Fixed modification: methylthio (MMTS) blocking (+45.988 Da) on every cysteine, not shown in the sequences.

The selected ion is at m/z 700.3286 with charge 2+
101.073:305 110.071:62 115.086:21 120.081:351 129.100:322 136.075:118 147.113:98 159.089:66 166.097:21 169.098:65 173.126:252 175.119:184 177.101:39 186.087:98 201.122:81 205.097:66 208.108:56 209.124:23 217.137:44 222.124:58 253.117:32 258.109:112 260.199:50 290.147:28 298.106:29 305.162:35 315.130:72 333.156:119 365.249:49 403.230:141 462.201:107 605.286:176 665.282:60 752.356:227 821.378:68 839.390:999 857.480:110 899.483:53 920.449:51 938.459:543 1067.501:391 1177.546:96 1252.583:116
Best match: FGQEVSFSDIDR, 99%
Molecular formula: C61H90N16O22
Calculated mass: 1398.6416 Da
Error: +0.8 ppm
Intensity explained: 72%
Neutral mass: 1398.643 Da
Termini: one end was not made by the enzyme
Peak annotations: 101.073 [imm(Q)], 120.081 [imm(F)], 175.119 [y1+], 177.101 [a2+], 186.087 [int(GQ)], 205.097 [b2+], 258.109 [int(QE)], 290.147 [y2+], 305.162 [a3+], 315.130 [int(GQE)], 333.156 [b3+], 403.230 [y3+], 462.201 [b4+], 605.286 [y5+], 752.356 [y6+], 821.378 [y7-H2O+], 839.390 [y7+], 920.449 [y8-H2O+], 938.459 [y8+], 1067.501 [y9+], 1177.546 [y10-H2O+], 1252.583 [y11+]

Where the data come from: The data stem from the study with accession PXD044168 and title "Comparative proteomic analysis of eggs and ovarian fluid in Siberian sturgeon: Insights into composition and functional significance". Sample origin: Acipenser baerii. The enzyme used for digestion was trypsin. Recorded on Orbitrap Exploris 480.